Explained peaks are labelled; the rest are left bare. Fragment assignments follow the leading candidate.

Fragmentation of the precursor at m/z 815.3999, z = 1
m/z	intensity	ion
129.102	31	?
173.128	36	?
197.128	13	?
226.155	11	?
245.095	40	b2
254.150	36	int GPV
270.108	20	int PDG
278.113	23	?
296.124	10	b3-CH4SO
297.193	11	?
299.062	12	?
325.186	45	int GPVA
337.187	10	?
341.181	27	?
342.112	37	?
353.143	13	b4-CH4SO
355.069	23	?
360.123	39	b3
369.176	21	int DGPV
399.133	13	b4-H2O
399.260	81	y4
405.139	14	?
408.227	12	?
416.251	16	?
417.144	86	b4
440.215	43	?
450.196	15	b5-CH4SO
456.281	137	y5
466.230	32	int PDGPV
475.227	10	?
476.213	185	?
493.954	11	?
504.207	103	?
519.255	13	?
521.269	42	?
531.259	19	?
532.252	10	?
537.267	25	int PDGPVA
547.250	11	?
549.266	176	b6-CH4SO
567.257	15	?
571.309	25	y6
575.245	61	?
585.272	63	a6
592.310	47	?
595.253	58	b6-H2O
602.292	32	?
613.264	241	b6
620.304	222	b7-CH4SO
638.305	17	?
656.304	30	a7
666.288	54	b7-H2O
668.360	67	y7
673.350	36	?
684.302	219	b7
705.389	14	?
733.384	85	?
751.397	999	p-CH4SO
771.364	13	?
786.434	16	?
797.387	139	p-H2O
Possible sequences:
1. M[+15.9949]PDGPVAL, probability 0.99
Modified residues: oxidation on M1 | Elemental formula: C35H58N8O12S | Theoretical neutral mass: 814.3895 Da | Bonds covered: 6 of 7 | Source protein: Cytoplasmic dynein 1 heavy chain 1 (DYNC1H1, Q14204) | Stretches of unproven order: P5-V6

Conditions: Derived from Homo sapiens. The sample: strain: C1R.B*35:01; material: B-lymphoblastoid cells; genotype: transfected with HLA-B*35:01; treatment: uninfected; extract: HLA class I peptides immunopurified with W6/32 antibody; fraction: pool 8. Was there a digestion step? No, the peptides were measured without protease treatment. Run on Q Exactive.